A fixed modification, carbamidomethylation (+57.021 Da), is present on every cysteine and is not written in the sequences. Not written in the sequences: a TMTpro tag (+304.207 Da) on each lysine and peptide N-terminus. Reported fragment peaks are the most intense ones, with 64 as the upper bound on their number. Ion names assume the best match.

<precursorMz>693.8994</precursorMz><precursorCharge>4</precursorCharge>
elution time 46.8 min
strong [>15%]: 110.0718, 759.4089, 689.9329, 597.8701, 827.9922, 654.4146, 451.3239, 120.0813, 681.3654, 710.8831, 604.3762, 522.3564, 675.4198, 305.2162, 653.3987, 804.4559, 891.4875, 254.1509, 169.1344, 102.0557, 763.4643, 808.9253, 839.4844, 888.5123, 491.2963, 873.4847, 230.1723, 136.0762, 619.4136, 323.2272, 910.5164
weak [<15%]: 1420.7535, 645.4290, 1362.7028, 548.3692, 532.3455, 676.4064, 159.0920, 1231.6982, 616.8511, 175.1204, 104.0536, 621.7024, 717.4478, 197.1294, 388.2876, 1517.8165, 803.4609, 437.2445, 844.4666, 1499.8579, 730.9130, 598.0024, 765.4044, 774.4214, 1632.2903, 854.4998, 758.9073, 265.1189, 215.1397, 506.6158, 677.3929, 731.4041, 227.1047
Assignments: 451.32: y1+; 522.36: y2+; 653.40: y3+; 839.48: y4+; 910.52: y5+; 597.87: b6++; 654.41: b7++; 689.93: b8++; 763.46: b9++; 827.99: b10++; 598.00: b11+++; 621.70: b12+++; 102.06: immonium E; 104.05: immonium M; 110.07: immonium H; 120.08: immonium F; 159.09: immonium W; 305.22: intact tag
Assignment: KIGSAELAFEHAAWMAK
Confidence: secure
Other contenders: none
Formula: C109[13C]21H205N25[15N]6O32S
Theoretical neutral mass: 2771.5614 Da
Intensity explained: 44%
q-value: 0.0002
From protein: Trafficking protein particle complex subunit 11 (Trappc11, B2RXC1)
Taxon: Mus musculus
Further peaks fit a co-eluting peptide: WLAESPVGLPPEEEDKLTR (4+), giving 175.12: y1+; 604.38: b2+; 675.42: b3+; 804.46: b4+; 891.49: b5+; 1517.82: y10+

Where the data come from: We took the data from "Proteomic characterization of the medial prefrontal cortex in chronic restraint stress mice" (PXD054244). The sample was prepared from Mus musculus. Sample conditions: material: medial prefrontal cortex. Proteins were proteolysed with trypsin. Analysis was carried out on Orbitrap Fusion Lumos.